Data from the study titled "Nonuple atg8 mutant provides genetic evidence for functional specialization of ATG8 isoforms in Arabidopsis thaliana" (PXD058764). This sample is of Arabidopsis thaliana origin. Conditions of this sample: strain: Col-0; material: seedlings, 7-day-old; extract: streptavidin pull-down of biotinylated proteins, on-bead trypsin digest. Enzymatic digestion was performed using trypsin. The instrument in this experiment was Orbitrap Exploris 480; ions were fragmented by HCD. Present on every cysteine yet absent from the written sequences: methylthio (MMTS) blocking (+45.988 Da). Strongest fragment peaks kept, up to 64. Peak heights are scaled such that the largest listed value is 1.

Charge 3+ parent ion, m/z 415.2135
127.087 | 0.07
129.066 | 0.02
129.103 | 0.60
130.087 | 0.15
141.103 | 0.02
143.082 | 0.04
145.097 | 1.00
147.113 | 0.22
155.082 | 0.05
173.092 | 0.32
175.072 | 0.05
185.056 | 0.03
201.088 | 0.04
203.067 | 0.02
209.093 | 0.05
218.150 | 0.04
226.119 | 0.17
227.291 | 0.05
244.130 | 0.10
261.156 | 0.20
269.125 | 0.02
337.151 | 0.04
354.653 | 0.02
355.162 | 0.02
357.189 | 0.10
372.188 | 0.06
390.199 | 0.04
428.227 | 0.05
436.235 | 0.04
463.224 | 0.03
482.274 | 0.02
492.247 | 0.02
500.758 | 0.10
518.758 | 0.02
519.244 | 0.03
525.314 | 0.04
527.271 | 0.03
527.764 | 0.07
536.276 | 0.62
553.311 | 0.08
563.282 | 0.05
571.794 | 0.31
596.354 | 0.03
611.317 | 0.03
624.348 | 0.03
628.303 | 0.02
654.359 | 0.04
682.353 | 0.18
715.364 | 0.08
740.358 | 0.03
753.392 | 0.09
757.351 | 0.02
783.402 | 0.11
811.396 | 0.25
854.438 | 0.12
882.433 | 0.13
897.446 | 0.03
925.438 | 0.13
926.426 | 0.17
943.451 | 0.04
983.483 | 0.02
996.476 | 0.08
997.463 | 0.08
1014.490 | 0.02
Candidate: TAAERPVEENK - 0.99
Chemical formula: C51H86N16O20
Monoisotopic mass: 1242.6204 Da
Matched intensity: 69%
Cleavages seen: 9 of 10
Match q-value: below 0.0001
From protein: Histone H2B.1 (At1g07790, Q9LQQ4)
Order taken from the database: P6-V7
Assignments:
* 145.097 = a2
* 536.276 = y9 2+
* 129.103 = y1-H2O
* 173.092 = b2
* 571.794 = y10 2+
* 147.113 = y1
* 261.156 = y2
* 226.119 = b3-H2O
* 130.087 = y1-NH3
* 854.438 = b8
* 244.130 = b3
* 500.758 = y8 2+
* 357.189 = internal AER
* 715.364 = y6
* 527.764 = y9-NH3 2+
* 372.188 = y3-H2O
* 563.282 = y10-NH3 2+
* 155.082 = b2-H2O
* 428.227 = internal AAER
* 436.235 = y7 2+
* 390.199 = y3
* 201.088 = internal AE
* 143.082 = internal AA
* 519.244 = y4
* 527.271 = y9-H2O 2+
* 492.247 = b9 2+
* 983.483 = b9
* 355.162 = b4-H2O
* 482.274 = internal ERPV